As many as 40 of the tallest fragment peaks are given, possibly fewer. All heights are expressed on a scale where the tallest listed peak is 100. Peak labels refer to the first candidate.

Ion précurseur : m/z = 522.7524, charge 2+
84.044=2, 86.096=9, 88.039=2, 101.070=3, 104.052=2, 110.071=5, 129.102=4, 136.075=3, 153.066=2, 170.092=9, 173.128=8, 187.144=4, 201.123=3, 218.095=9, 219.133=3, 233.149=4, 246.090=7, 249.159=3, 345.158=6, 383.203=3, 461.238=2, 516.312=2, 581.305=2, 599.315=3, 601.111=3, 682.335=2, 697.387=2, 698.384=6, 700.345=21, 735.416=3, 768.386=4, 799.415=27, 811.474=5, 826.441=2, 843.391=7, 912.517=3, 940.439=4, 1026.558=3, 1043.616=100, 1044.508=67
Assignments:
* 383.203 = y3
* 700.345 = y6
* 799.415 = y7
* 246.090 = b2
* 345.158 = b3
* 735.416 = y7-CH4SO
* 218.095 = a2
* 84.044 = Q-NH3 immonium
* 86.096 = L/I immonium
* 101.070 = Q immonium
* 104.052 = M immonium
* 110.071 = H immonium
Best hit: NMVGM(ox)LHQV 0.90
Error: +1.0 ppm | Explained intensity: 27% | Cleavages seen: 3 of 8 | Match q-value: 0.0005 | Protein's organism: Homo sapiens | Residues whose order the peaks leave open: N1-M2, G4-L6, H7-V9

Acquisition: Sample: Homo sapiens. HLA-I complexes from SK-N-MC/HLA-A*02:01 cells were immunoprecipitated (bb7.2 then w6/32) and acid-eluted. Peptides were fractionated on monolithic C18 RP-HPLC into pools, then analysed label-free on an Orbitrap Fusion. Conditions of this sample: run type: fraction series; strain: SK-N-MC expressing HLA-A*02:01; material: cells; health: Ewing sarcoma; treatment: untreated; extract: HLA class I peptides (bb7.2 immunoprecipitation); fraction: 2. Protease treatment was omitted before the peptides were measured. Acquisition was done on Orbitrap Fusion.